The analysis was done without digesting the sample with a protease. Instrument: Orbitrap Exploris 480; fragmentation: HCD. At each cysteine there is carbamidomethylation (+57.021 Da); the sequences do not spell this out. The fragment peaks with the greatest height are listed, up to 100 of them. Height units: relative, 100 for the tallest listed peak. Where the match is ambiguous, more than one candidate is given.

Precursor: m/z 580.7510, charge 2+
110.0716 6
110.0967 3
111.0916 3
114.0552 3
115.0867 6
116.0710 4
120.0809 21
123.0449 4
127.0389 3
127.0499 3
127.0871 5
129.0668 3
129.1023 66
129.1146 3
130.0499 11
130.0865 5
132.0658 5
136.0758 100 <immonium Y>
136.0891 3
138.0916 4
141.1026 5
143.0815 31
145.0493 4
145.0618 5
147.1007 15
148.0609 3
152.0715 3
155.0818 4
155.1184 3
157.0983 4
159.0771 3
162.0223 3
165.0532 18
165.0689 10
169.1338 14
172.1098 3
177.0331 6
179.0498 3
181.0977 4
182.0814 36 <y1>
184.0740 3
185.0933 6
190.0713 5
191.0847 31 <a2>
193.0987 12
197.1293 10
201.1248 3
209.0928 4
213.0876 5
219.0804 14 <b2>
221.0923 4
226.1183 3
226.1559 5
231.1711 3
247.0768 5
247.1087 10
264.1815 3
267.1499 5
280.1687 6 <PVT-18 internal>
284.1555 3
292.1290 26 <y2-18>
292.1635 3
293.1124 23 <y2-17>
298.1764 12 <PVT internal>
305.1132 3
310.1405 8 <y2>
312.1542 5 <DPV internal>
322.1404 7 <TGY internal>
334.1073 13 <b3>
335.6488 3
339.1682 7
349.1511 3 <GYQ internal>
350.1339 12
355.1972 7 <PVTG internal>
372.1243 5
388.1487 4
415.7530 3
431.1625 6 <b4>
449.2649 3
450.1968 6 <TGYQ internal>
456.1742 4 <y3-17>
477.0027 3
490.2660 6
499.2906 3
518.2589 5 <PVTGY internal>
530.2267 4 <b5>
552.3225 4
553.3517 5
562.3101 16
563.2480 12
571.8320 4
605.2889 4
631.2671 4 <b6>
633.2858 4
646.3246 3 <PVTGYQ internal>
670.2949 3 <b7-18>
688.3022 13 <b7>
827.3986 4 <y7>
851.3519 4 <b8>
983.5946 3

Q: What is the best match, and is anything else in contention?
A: SMDPVTGYQY
Confidence: 0.98

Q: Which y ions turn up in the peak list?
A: y1, y2 and y7.

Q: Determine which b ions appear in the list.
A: b2, b3, b4, b5, b6, b7 and b8.

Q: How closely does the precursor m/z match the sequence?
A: The error is +1.6 ppm relative to the theoretical m/z of 580.7501.

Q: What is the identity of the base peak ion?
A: Peak m/z 136.0758 -> immonium Y: the immonium ion of tyrosine.